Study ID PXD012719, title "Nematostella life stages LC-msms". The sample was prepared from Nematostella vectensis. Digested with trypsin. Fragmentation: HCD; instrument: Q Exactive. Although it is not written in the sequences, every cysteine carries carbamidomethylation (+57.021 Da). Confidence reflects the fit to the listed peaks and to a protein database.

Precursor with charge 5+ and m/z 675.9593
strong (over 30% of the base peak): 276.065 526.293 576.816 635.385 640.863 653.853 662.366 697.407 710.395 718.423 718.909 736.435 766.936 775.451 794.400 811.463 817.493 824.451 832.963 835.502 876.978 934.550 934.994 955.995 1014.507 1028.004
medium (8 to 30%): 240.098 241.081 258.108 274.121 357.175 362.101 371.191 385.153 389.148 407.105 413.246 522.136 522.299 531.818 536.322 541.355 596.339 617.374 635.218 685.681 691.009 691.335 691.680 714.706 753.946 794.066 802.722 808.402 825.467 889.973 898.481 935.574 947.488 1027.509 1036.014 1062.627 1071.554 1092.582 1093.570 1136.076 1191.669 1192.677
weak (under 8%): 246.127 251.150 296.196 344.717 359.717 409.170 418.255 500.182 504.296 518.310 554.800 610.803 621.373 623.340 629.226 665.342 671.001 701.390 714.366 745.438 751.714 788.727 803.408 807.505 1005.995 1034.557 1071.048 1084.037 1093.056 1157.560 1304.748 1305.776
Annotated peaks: no assignments
Matches: none found
Measured neutral mass: 3374.760 Da